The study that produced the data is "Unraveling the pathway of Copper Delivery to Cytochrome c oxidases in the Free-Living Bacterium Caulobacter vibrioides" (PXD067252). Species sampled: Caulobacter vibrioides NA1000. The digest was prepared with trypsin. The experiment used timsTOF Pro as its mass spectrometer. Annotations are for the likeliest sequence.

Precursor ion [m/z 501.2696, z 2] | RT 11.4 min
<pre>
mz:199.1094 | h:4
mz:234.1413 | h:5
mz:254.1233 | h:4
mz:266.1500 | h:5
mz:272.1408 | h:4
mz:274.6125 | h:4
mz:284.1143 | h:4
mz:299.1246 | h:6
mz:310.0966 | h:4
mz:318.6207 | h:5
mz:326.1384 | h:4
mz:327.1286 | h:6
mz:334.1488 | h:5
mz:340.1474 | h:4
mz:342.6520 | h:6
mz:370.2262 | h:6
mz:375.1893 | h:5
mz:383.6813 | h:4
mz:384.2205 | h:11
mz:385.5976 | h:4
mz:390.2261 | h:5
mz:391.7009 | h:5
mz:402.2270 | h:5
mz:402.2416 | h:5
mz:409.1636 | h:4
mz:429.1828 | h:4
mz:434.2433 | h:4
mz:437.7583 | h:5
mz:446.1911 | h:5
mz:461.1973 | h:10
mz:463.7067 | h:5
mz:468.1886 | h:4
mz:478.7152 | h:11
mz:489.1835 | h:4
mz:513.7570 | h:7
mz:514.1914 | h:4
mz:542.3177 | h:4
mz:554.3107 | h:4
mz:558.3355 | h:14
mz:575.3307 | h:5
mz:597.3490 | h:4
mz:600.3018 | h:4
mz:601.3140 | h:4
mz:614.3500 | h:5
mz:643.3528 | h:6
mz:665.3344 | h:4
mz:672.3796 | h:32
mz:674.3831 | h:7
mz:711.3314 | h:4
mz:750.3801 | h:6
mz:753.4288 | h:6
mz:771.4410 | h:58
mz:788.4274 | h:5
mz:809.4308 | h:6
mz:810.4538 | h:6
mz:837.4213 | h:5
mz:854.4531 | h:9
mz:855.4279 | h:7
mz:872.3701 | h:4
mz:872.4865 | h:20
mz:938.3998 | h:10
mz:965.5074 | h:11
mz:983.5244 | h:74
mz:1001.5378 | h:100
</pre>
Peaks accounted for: {"1001.5378": "precursor", "771.4410": "y7", "672.3796": "y6", "872.4865": "y8", "558.3355": "y5", "384.2205": "y4-H2O", "855.4279": "b8", "753.4288": "y7-H2O", "750.3801": "b7-H2O", "234.1413": "y2", "402.2416": "y4", "837.4213": "b8-H2O", "600.3018": "b5"}
Hits:
1. ETVNRPASK	very strong, 99%
Elemental formula: C41H72N14O15 | Error: -5.5 ppm | Matched intensity: 45% | Protein: DNA-binding protein HU (hup, B8GX11) | Protein positions: 68-76 | Observed mass: 1000.525 Da | Termini: one end was not made by the enzyme